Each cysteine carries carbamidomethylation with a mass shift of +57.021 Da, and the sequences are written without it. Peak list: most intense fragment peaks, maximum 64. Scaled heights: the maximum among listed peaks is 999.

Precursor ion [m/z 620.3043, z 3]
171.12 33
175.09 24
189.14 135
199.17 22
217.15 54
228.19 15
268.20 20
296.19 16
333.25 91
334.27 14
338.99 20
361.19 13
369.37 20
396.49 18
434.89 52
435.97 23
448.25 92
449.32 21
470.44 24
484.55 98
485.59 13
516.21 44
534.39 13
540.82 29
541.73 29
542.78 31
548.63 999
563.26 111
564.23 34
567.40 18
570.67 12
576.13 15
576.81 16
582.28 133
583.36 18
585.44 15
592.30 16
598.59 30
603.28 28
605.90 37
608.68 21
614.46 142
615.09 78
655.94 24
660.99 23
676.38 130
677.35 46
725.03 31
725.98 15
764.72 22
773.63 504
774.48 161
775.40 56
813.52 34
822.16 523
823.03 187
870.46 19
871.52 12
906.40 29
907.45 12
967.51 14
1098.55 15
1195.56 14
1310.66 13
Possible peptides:
* DTPPKREEMVLDDSAR	99%
Formula: C76H127N23O29S; Monoisotopic mass: 1857.8891 Da; Precursor error: +1.1 ppm; Bond coverage: 12 of 15; Protein match: Sarcoplasmic/endoplasmic reticulum calcium ATPase 1 (ATP2A1, O14983); Taxon: Homo sapiens; Order taken from the database: R6-E8, S14-A15
Labelled peaks:
ion	m/z
y1 +R	175.09
y3 +SA	333.25
y4 +D	448.25
y5 +D	563.26
y6 +L	676.38
y8 +MV	906.40
y11^2 +REE	660.99
y12^2 +K	725.03
y13^2 +P	773.63
y14^2 +P	822.16
y14^3	548.63
y15^3 +T	582.28
b2 +DT	217.15
b9^2	542.78
b2-H2O	199.17
a2	189.14
parent-H2O^3	614.46
y4 13C	449.32
y5 13C	564.23
y8 13C	907.45

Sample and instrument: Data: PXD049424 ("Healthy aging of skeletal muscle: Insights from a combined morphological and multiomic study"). The origin of the sample is Homo sapiens. The enzyme used for digestion was trypsin. Fragmentation: HCD; instrument: Orbitrap Fusion Lumos. Fragments were measured at unit resolution, so match them within 0.5 m/z.